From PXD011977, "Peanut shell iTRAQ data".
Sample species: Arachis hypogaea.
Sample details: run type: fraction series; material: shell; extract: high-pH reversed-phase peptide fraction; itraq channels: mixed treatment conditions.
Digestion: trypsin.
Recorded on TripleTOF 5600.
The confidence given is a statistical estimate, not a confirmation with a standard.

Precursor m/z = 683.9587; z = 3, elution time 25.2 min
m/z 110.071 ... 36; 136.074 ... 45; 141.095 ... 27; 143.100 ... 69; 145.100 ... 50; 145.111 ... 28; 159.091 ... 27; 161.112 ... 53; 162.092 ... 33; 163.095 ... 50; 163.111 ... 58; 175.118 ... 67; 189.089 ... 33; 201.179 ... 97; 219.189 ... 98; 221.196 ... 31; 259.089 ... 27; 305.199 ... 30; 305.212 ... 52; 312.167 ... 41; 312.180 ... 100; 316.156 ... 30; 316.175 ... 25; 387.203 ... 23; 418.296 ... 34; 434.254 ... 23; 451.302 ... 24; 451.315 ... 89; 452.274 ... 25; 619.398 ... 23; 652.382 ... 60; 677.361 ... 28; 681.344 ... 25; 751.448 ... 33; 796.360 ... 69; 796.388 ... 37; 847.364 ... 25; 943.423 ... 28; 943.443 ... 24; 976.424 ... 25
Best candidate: (itraq8)-FNDDFMEQYEDHR
Certainty: 99%
Competing matches: none
Mods: an iTRAQ 8-plex tag on the N-terminus | Monoisotopic mass: 2048.8841 Da | Matched intensity: 27% | Bonds covered: 8 of 12 | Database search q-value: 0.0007 | From protein: Aminotransferase class I/classII large domain-containing protein (Ahy_A05g025185, A0A444Z767) | Position in protein: 464-476 | Neutral mass: 2048.854 Da | Residues whose order the peaks leave open: N2-D3, Q8-D11
Labelled peaks: 175.118 = y1, 312.180 = y2, 847.364 = y6, 976.424 = y7, 452.274 = b1, 681.344 = b3, 796.388 = b4, 943.443 = b5, 110.071 = imm H, 136.074 = imm Y, 305.212 = intact tag